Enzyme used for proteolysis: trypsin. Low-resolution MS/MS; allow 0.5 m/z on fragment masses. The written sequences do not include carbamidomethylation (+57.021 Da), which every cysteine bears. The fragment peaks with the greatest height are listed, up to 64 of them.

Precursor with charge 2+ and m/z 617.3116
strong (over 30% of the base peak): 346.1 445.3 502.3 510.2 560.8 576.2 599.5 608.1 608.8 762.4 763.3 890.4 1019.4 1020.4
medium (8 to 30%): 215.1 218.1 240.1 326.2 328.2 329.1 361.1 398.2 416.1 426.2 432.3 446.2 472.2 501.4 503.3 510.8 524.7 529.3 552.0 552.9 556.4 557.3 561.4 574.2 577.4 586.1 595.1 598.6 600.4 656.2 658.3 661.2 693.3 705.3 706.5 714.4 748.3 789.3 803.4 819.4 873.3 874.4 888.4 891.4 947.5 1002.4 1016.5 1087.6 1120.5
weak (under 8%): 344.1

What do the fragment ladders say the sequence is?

The precursor ion at m/z 617.3116 carries charge 2+, so its neutral mass is 1232.609 Da.

y ladder as read from the C-terminus, with water plus a proton (19.018) as the base:
y2 218.1: +199.1 = a gap that fits A + K/Q (order open)
y3 346.1: +128.0 = K/Q
y4 445.3: +99.2 = V
y5 576.2: +130.9 = M
y6 705.3: +129.1 = E
y7 762.4: +57.1 = G
y8 890.4: +128.0 = K/Q
y9 1019.4: +129.0 = E
y10 1120.5: +101.1 = T
MH+ exceeds the last y ion by 113.1, corresponding to L/I

From the N-terminus, the b series, with one proton (1.007) as its origin:
b2 215.1: +214.1 = a gap that fits D + V, or L/I + T (order open)
b3 344.1: +129.0 = E
b4 472.2: +128.1 = K/Q
b5 529.3: +57.1 = G
b6 658.3: +129.0 = E
b7 789.3: +131.0 = M
b8 888.4: +99.1 = V
b9 1016.5: +128.1 = K/Q
b10 1087.6: +71.1 = A
From the final b ion to the whole peptide (MH+ minus water): 128.0 = K/Q

The matched peptide reads ITEQGEMVQAK and has a calculated mass of 1232.607 Da. Caveat: nothing in these steps tells L from I or K from Q.

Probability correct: 0.99
Assignments: {"y2 +AK": 218.1, "y3 +Q": 346.1, "y4 +V": 445.3, "y5 +M": 576.2, "y6 +E": 705.3, "y7 +G": 762.4, "y8 +Q": 890.4, "y9 +E": 1019.4, "y9++": 510.2, "y10 +T": 1120.5, "y10++": 560.8, "b2 +IT": 215.1, "b3 +E": 344.1, "b4 +Q": 472.2, "b5 +G": 529.3, "b6 +E": 658.3, "b7 +M": 789.3, "b8 +V": 888.4, "b9 +Q": 1016.5, "b10 +A": 1087.6, "y3-H2O": 328.2, "y3-NH3": 329.1, "y9-NH3": 1002.4, "b3-H2O": 326.2, "precursor-H2O++": 608.1, "y4 iso1": 446.2, "y5 iso1": 577.4, "y6 iso1": 706.5, "y7 iso1": 763.3, "y8 iso1": 891.4, "y9 iso1": 1020.4}